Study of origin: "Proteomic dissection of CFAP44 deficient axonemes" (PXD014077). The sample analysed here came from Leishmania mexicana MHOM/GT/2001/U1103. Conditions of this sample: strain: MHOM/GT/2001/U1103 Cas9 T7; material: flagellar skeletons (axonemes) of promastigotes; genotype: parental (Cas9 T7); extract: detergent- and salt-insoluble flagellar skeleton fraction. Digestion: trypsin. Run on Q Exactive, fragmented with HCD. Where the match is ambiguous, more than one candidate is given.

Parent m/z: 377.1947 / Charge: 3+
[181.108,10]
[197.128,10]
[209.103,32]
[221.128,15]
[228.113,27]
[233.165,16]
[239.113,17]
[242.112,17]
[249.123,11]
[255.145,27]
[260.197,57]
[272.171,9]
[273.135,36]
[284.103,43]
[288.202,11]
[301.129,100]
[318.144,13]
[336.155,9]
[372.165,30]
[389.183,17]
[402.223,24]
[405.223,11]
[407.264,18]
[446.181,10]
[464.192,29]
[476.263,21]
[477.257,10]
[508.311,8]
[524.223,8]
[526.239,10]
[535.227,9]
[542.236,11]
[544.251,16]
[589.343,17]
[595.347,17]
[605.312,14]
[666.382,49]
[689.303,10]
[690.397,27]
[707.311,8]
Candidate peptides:
- YYHASTFLK | firm, 99%
Modified residues: none | Chemical formula: C55H76N12O14 | Calculated mass: 1128.5604 Da | Precursor error: +1.7 ppm | Share of listed intensity explained: 33% | Bond coverage: 6 of 8 | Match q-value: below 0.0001 | Protein match: Sperm-tail PG-rich repeat (LMXM_34_3925, E9B6S0) | Protein positions: 453-461 | Organism: Leishmania mexicana | Measured neutral mass: 1128.562 Da | Stretches of unproven order: L8-K9
Ions assigned: y2 at 260.20, y6 at 666.38, int YHA at 372.17, b3 at 464.19, y7^2 at 402.22, y3 at 407.26, y5 at 595.35, int STF-H2O at 318.14, b3-H2O at 446.18, int STF at 336.16, b4 at 535.23, y4 at 508.31